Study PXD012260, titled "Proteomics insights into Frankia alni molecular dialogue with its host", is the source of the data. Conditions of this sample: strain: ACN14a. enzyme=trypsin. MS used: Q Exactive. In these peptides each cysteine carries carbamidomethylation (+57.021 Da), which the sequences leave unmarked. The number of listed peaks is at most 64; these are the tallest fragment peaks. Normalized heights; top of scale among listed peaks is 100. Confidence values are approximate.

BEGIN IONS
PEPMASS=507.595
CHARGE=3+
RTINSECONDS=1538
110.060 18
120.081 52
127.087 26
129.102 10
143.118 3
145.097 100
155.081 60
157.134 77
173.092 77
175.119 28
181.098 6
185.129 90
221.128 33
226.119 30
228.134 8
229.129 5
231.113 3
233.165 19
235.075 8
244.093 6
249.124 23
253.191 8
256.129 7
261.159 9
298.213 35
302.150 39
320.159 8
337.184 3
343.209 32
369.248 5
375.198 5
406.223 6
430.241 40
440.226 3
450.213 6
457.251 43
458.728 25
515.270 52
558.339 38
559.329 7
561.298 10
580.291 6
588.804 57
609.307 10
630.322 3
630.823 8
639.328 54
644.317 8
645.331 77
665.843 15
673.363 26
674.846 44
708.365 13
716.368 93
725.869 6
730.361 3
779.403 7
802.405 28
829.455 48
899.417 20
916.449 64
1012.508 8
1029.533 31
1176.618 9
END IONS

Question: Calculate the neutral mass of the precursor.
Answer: Evaluating 3 × (m/z − 1.00728) gives 1519.763 Da.

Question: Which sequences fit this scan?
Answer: ATATFLNEDKSPAR, firm

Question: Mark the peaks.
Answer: a2 at 145.10; y13-H2O++ at 716.37; b2 at 173.09; y8 at 916.45; b2-H2O at 155.08; y10++ at 588.80; y11++ at 639.33; imm. F at 120.08; y9++ at 515.27; y12++ at 674.85; y4 at 430.24; int(ATF-H2O) at 302.15; y5 at 558.34; int(TF-CO) at 221.13; y3 at 343.21; y9 at 1029.53; b3-H2O at 226.12; y1 at 175.12; y7 at 802.41; y6 at 673.36; y8++ at 458.73; int(TF) at 249.12; y8-NH3 at 899.42; int(FL-CO) at 233.17; y12-H2O++ at 665.84; int(FL) at 261.16; int(LN) at 228.13; y9-NH3 at 1012.51; int(ATF) at 320.16; int(SPA) at 256.13; y8-NH3++ at 450.21; int(NE) at 244.09; y10-NH3++ at 580.29; y2-NH3 at 229.13; int(TF-H2O) at 231.11; y11-H2O++ at 630.32; y6++ at 337.18
Probably co-isolated: ALLASTPQGR (2+), giving b2 at 185.13; b3 at 298.21; b4 at 369.25; y4 at 457.25; y6 at 645.33; y8 at 829.46